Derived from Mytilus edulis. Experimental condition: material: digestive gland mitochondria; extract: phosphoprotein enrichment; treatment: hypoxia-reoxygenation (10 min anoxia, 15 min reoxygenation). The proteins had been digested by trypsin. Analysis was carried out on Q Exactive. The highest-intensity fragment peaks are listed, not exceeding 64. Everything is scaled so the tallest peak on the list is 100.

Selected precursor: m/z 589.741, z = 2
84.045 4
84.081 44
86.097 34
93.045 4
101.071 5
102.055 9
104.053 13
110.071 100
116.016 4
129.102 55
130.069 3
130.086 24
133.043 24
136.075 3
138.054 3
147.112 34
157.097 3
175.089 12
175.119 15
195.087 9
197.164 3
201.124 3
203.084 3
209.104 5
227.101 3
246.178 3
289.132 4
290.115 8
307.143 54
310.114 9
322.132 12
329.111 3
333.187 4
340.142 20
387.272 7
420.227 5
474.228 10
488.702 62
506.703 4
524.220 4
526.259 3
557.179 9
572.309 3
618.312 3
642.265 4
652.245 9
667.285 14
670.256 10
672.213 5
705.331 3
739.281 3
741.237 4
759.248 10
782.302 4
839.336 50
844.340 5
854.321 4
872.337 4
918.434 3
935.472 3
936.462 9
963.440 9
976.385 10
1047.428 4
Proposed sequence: MAHGDC(+57.02)SLC(+57.02)K
ID confidence: near certain, 99%
Modified residues: carbamidomethylation on C6 and carbamidomethylation on C9
Elemental formula: C45H75N15O16S3
Monoisotopic mass: 1177.4678 Da
Explained intensity: 80%
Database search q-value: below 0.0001
Neutral mass: 1177.467 Da
Order not fixed by the main ion series: none
Assignments: imm H at 110.071 | y8 2+ at 488.702 | y1-H2O at 129.102 | y2 at 307.143 | y7 at 839.336 | imm K-NH3 at 84.081 | y1 at 147.112 | imm L/I at 86.097 | imm C(cam) at 133.043 | y1-NH3 at 130.086 | b3 at 340.142 | y5 at 667.285 | imm M at 104.053 | b3-H2O at 322.132 | a2 at 175.089 | y8 at 976.385 | b7 at 759.248 | HGD internal at 310.114 | HG internal at 195.087 | y2-NH3 at 290.115 | AH internal at 209.104 | b6 at 672.213 | y3 at 420.227 | a8 at 844.340 | b8 at 872.337 | y2-H2O at 289.132 | y9 2+ at 524.220 | y6 at 782.302 | y9 at 1047.428 | b8-H2O at 854.321 | b7-H2O at 741.237 | SL internal at 201.124 | b2 at 203.084